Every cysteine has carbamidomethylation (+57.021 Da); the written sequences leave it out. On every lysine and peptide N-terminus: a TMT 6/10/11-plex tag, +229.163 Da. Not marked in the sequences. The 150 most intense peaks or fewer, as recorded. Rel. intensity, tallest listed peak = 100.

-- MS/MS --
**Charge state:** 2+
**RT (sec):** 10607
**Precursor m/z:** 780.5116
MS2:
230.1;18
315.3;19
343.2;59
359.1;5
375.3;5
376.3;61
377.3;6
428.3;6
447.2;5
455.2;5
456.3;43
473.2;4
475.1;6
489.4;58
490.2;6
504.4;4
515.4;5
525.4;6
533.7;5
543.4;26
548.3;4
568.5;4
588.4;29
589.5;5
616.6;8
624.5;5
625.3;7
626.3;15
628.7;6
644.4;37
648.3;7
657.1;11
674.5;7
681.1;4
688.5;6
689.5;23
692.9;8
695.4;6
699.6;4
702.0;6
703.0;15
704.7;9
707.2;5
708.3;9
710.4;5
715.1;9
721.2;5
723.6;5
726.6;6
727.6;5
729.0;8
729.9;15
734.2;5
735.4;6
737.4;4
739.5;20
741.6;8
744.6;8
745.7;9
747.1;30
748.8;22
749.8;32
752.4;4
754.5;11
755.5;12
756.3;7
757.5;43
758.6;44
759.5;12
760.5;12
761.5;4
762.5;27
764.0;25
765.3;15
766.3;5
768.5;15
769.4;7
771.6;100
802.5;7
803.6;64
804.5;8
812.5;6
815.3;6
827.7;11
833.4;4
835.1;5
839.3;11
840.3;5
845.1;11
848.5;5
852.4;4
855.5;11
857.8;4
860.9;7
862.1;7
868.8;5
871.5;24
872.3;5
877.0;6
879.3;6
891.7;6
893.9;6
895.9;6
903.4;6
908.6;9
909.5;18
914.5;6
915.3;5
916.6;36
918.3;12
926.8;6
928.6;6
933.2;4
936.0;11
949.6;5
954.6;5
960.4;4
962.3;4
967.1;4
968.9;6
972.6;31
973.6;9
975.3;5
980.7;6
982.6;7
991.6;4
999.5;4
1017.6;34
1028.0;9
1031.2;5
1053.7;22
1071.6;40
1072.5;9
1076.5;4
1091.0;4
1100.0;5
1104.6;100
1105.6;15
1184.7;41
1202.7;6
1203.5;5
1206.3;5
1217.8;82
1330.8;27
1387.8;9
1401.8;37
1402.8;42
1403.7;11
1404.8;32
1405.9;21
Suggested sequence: LISTINTVLK (confidence 0.99)
Modified residues: only the fixed ones; Monoisotopic mass: 1559.0064 Da; Precursor mass error: +1.5 ppm; Intensity explained: 50%; Bond coverage: 9 of 9; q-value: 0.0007; From protein: ATP-dependent DNA helicase DDX31 (DDX31, Q9H8H2); Species: Homo sapiens; Observed mass: 1559.009 Da; Termini: one end was not made by the enzyme
Peak assignments:
a1 315.3
b1 343.2
y1 376.3
y1 isotope 377.3
a2 428.3
b2 456.3
y2 489.4
y2 isotope 490.2
a3 515.4
b3-H2O 525.4
b3 543.4
y3 588.4
y3 isotope 589.5
b4 644.4
y4 689.5
b5-H2O 739.5
b5 757.5
precursor-H2O++ 771.6
y5 803.6
y5 isotope 804.5
b6 871.5
b6 isotope 872.3
y6 916.6
b7-H2O 954.6
b7 972.6
b7 isotope 973.6
y7 1017.6
b8-H2O 1053.7
b8 1071.6
b8 isotope 1072.5
y8 1104.6
y8 isotope 1105.6
b9 1184.7
y9 1217.8

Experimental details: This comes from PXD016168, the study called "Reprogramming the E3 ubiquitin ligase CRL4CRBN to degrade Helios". Sample species: Homo sapiens. Experimental condition: run type: fraction series; strain: Jurkat; material: cells; health: T-cell acute lymphoblastic leukemia cell line; time: 4 hours; tmt channels: vehicle (DMSO) x3, ALV1 1 µM, ALV2 1 µM; fraction: 6. The digesting enzyme was trypsin. Spectra were recorded on Orbitrap Fusion Lumos using CID fragmentation. MS2 resolution: low (0.5 m/z tolerance).